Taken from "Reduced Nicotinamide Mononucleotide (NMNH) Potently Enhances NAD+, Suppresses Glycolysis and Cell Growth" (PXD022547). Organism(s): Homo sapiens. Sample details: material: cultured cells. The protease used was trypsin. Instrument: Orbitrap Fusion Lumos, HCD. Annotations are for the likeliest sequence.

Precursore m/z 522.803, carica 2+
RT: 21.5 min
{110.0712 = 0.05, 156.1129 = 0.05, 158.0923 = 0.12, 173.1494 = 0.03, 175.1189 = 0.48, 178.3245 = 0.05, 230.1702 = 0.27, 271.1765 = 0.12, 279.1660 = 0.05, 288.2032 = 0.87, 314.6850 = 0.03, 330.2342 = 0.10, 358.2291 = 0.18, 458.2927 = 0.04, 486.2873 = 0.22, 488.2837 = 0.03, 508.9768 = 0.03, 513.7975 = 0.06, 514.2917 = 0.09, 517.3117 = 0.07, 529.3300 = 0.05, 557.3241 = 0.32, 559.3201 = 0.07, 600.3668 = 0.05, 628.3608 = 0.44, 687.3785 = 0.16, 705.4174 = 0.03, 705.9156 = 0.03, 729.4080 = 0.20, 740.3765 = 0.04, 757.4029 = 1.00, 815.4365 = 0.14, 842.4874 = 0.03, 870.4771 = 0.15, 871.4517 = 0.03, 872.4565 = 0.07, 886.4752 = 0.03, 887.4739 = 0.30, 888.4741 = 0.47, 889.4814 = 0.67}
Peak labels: y1-NH3 158.0923, y1 175.1189, intact tag 230.1702, y2-NH3 271.1765, y2 288.2032, a1 330.2342, b1 358.2291, a2 458.2927, b2 486.2873, y4 488.2837, prec-H2O²⁺ 513.7975, prec-NH3²⁺ 514.2917, a3 529.3300, b3 557.3241, y5 559.3201, a4 600.3668, b4 628.3608, y6 687.3785, a5 729.4080, b5-NH3 740.3765, b5 757.4029
Assignment: (tmt)-QQAAELR (99%)
Molecular formula: C41[13C]4H78N13[15N]O14
Intensity explained: 68%
Bonds covered: 6 of 6
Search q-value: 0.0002
Taxon: Homo sapiens
Measured neutral mass: 1043.591 Da
Order taken from the database: none